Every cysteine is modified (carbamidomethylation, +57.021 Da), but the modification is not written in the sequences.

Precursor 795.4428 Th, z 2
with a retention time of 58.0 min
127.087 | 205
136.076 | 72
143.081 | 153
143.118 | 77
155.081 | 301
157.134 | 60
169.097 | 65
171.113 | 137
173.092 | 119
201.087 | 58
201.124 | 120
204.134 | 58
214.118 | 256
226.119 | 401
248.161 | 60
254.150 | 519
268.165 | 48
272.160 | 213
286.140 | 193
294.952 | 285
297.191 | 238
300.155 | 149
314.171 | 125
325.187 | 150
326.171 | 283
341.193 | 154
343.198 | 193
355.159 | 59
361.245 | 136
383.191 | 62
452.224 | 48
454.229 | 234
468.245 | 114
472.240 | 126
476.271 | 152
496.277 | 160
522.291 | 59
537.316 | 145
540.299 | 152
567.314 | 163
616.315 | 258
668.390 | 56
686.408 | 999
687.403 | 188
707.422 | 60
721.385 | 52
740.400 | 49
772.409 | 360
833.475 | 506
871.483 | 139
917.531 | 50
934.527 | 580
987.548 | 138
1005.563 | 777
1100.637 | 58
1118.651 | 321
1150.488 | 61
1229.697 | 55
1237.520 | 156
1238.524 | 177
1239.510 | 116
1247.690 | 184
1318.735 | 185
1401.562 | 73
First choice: ATVAELATFPLDLTK
Est. probability: 0.99
Close rivals: -
Modified residues: none; Molecular formula: C73H120N16O23; Monoisotopic mass: 1588.8712 Da; Error: -0.1 ppm; Source protein: Mitochondrial uncoupling protein 4 (SLC25A27, O95847); Position in protein: 30-44
Ions assigned: internal VA-CO = 143.118, b2-H2O = 155.081, internal VA = 171.113, b2 = 173.092, internal AE = 201.087, internal TV = 201.124, y2 = 248.161, b3-H2O = 254.150, b3 = 272.160, internal VAE = 300.155, internal AEL = 314.171, b4-H2O = 325.187, internal PLD = 326.171, b4 = 343.198, y3 = 361.245, b5-H2O = 454.229, b5 = 472.240, y4 = 476.271, b6-H2O = 567.314, y6 = 686.408, y7 = 833.475, y8 = 934.527, y9-H2O = 987.548, y9 = 1005.563, y10-H2O = 1100.637, y10 = 1118.651, y11 = 1247.690, y12 = 1318.735

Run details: organism=Homo sapiens. The fragments were produced by HCD.